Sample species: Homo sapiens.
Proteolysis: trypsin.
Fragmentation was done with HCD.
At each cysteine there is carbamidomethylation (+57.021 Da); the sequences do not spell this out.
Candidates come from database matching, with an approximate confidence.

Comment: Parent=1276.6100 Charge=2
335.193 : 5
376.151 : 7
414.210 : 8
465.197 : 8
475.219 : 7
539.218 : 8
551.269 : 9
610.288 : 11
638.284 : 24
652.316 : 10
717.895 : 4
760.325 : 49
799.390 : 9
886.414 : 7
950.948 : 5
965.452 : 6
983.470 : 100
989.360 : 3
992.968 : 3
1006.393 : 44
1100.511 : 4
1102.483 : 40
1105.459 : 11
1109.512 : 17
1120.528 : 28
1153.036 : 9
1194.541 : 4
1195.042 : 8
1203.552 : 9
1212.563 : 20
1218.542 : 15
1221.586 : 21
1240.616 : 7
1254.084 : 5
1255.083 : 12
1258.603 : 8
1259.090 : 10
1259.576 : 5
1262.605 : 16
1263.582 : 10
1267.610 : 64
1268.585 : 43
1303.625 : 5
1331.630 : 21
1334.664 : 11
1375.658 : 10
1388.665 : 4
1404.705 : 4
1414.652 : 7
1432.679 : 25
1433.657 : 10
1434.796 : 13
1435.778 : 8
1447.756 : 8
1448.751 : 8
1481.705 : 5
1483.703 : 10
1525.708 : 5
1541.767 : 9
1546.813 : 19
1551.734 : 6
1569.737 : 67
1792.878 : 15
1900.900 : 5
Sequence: RGAESSGDMDVLLTHPSFTSESTK
Confidence: high
Formula: C106H170N30O41S; Cleavages seen: 15 of 23; Protein's organism: Homo sapiens; Neutral mass: 2551.205 Da; Stretches of unproven order: R1-E4, S5-D8, M9-D10, S20-E21
Explained peaks: {"335.193": "y3+", "414.210": "b4+", "465.197": "int. FTSE", "551.269": "y5+", "652.316": "y6+", "760.325": "b8+", "799.390": "y7+", "886.414": "y8+", "950.948": "b18++", "965.452": "y9-H2O+", "983.470": "y9+", "989.360": "b10-NH3+", "992.968": "b19-NH3++", "1006.393": "b10+", "1100.511": "b21-H2O++", "1105.459": "b11+", "1109.512": "b21++", "1120.528": "y10+", "1153.036": "b22++", "1194.541": "b23-H2O++", "1195.042": "b23-NH3++", "1203.552": "b23++", "1218.542": "b12+", "1221.586": "y11+", "1267.610": "parent-H2O++", "1331.630": "b13+", "1334.664": "y12+", "1414.652": "b14-H2O+", "1432.679": "b14+", "1447.756": "y13+", "1448.751": "y13+ 13C", "1546.813": "y14+", "1551.734": "b15-H2O+", "1569.737": "b15+", "1792.878": "y16+", "1900.900": "b18+"}